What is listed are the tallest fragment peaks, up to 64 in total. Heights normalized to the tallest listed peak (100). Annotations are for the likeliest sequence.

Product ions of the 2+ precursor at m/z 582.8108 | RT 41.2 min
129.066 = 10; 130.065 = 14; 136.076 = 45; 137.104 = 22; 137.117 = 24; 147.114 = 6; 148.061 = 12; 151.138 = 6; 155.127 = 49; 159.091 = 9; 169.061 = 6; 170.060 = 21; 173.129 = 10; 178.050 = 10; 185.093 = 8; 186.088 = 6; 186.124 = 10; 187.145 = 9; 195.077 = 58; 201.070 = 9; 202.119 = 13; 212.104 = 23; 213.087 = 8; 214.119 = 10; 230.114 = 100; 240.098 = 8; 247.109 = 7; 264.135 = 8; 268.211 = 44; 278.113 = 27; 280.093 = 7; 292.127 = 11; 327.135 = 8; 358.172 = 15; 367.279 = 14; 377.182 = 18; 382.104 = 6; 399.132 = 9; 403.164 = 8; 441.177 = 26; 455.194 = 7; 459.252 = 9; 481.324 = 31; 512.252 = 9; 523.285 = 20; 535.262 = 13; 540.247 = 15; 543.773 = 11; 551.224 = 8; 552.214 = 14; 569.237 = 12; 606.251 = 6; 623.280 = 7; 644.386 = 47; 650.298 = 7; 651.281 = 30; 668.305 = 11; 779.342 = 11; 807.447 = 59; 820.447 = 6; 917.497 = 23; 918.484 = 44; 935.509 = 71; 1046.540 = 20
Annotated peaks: {"155.127": "y1", "268.211": "y2", "367.279": "y3", "481.324": "y4", "644.386": "y5", "807.447": "y6", "935.509": "y7", "230.114": "b2", "358.172": "b3", "137.117": "y1-H2O", "918.484": "y7-NH3", "1046.540": "y8-NH3", "212.104": "b2-H2O", "213.087": "b2-NH3", "202.119": "a2", "186.124": "int NV-CO", "214.119": "int NV", "264.135": "int QY-CO", "278.113": "int YN", "292.127": "int QY", "327.135": "int YY", "377.182": "int YNV", "441.177": "int YYN", "455.194": "int QYY", "540.247": "int YYNV", "569.237": "int QYYN", "136.076": "Y immonium"}
Candidate sequences:
1. TQQYYNVLK[+8.0142], 0.99
Calculated mass: 1163.6066 Da; Precursor error: +0.4 ppm; Matched intensity: 63%; Bond coverage: 7 of 8; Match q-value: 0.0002; From protein: Medium-chain acyl-CoA ligase ACSF2, mitochondrial (ACSF2, Q96CM8); Location: 183-191; Taxon: Homo sapiens; Neutral mass: 1163.607 Da

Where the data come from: The sample material stems from Homo sapiens. The study asks how cells tolerate RNA damage caused by the chemotherapeutic nucleoside analogue azacytidine, and identifies RNF25 as a resistance factor and GCN1/GCN2 as mediators of the integrated stress response. Triple-SILAC-labelled HAP1 cells of different genotypes (control AAVS, RNF25, GCN1 or GCN2 knockout) were treated with cytidine or azacytidine for 4 hours. Labels were pooled, and ubiquitylome (diGly) and phosphoproteome enrichments were analysed. SILAC HAP1 lysates (RIPA, 500 mM NaCl, sonication) pooled 1:1:1, acetone precipitated, trypsin digested; diGly antibody or TiO2 enrichment, SCX fractionation, StageTips; nanoLC C18 55 cm, DDA top15 HCD on Orbitrap. Experimental condition: strain: HAP1; material: cells; dose: 5 µM; time: 4 hours; extract: diGly (ubiquitin remnant) peptide enrichment. The enzyme used for digestion was trypsin. The mass spectrometer used was Q Exactive Plus, with HCD as the fragmentation method.